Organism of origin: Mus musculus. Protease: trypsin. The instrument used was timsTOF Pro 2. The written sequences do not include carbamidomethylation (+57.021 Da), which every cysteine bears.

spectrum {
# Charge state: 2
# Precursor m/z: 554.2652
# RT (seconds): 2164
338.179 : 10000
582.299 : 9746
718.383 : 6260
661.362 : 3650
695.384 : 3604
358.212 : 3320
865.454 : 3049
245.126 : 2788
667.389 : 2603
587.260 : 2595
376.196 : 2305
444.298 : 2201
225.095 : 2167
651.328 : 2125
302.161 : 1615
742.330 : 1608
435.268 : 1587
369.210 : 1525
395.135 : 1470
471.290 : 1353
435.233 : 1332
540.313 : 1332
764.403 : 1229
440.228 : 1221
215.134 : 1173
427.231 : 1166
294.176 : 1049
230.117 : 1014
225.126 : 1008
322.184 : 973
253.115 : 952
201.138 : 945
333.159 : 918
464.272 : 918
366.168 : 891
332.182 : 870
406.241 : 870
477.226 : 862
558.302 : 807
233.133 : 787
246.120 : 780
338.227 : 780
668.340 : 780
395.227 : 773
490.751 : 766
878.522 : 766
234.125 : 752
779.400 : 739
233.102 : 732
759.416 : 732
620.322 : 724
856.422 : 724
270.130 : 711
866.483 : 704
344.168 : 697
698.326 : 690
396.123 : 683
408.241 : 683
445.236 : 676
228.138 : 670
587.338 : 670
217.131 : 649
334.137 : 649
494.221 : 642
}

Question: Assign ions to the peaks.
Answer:
- y2+ +SF, 253.12
- b2+ +SH, 225.10
- b3+ +L, 338.18
- b4+ +P, 435.23
- b5+ +F, 582.30
- b6+ +I, 695.38
- y3-H2O+, 395.14
- a6+, 667.39
- int(LPF), 358.21
- int(LPFI), 471.29

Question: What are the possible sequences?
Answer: SHLPFICSF
Estimated probability: 0.99

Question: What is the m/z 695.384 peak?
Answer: The ion b6+ accounts for m/z 695.384: the first 6 residues (SHLPFI), charge 1+.

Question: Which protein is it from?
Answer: Proteoglycan 3 (Prg3, Q9JL95), residues 214 to 222.